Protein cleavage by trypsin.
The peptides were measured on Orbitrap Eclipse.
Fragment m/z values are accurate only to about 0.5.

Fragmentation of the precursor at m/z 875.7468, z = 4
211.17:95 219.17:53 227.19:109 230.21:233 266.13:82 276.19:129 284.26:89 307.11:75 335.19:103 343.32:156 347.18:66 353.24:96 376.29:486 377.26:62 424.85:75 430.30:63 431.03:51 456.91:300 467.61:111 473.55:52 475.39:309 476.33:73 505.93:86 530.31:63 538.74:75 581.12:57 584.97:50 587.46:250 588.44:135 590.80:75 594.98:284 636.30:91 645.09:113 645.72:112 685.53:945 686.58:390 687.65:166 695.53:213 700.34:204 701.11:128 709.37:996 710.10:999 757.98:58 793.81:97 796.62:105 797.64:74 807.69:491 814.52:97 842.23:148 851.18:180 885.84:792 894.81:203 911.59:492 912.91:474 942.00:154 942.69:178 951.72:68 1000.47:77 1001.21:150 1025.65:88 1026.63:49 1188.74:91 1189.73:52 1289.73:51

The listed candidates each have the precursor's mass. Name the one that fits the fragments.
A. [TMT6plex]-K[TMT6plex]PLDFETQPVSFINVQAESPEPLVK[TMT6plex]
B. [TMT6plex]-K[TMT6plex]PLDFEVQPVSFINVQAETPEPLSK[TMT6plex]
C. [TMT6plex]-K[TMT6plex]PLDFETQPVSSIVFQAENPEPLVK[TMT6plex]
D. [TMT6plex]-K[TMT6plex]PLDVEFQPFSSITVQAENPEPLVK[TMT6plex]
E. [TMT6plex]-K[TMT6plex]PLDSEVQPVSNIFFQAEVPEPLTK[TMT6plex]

C fits best.

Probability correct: 99%
What each peak is:
m/z 376.29: y1
m/z 475.39: y2
m/z 588.44: y3
m/z 685.53: y4
m/z 814.52: y5
m/z 911.59: y6
m/z 1025.65: y7
m/z 587.46: b1
m/z 456.91: b4 2+
m/z 530.31: b5 2+
m/z 1188.74: b6
m/z 594.98: b6 2+
m/z 1289.73: b7
m/z 645.72: b7 2+
m/z 709.37: b8 2+
m/z 757.98: b9 2+
m/z 807.69: b10 2+
m/z 851.18: b11 2+
m/z 894.81: b12 2+
m/z 1000.47: b14 2+
m/z 796.62: y5-H2O
m/z 942.00: b13-H2O 2+
m/z 377.26: y1 M+1
m/z 476.33: y2 M+1
m/z 686.58: y4 M+1
m/z 1026.63: y7 M+1
m/z 1189.73: b6 M+1